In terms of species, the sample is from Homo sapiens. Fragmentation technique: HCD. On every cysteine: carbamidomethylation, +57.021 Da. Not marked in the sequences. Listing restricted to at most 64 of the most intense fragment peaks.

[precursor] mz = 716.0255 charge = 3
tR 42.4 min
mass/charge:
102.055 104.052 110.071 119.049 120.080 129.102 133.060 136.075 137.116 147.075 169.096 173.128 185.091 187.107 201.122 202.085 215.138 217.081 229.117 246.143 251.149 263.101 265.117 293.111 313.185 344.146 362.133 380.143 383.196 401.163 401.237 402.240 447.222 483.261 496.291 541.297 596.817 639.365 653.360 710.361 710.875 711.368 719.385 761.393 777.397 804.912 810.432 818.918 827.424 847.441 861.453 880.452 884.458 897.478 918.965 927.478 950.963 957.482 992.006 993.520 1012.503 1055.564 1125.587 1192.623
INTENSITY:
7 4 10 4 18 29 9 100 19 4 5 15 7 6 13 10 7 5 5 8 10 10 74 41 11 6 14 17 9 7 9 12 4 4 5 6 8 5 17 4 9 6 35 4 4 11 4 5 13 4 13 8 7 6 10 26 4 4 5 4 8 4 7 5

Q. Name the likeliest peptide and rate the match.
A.
1) YESLTDPSKLDSGKELHIN, 0.99

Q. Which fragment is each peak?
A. Imm-E 102.055, Imm-H 110.071, y1 133.060, Imm-Y 136.075, internal SL-CO 173.128, internal PS 185.091, internal SL 201.122, internal LT 215.138, internal ES 217.081, y2-NH3 229.117, y2 246.143, internal LH 251.149, a2 265.117, b2 293.111, internal PSK 313.185, b3-H2O 362.133, b3 380.143, internal TDPS 401.163, y4 496.291, internal PSKLD 541.297, y13-NH3 2+ 710.875, y13 2+ 719.385, y15-NH3 2+ 818.918, y15 2+ 827.424, y8-NH3 880.452, y8 897.478, y17-NH3 2+ 918.965, y17 2+ 927.478, b17 2+ 950.963, y18 2+ 992.006, y9 1012.503, y10 1125.587

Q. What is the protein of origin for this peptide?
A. Heat shock protein HSP 90-alpha A2 (HSP90AA2P, Q14568), residues 61 to 79 (shared; other genes: 1).

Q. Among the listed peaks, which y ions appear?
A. y1, y2, y4, y8, y9, y10, y13, y15, y17 and y18.

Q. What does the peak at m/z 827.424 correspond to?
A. The ion y15 2+ gives the peak at m/z 827.424; it corresponds to the last 15 residues (TDPSKLDSGKELHIN), charge 2+.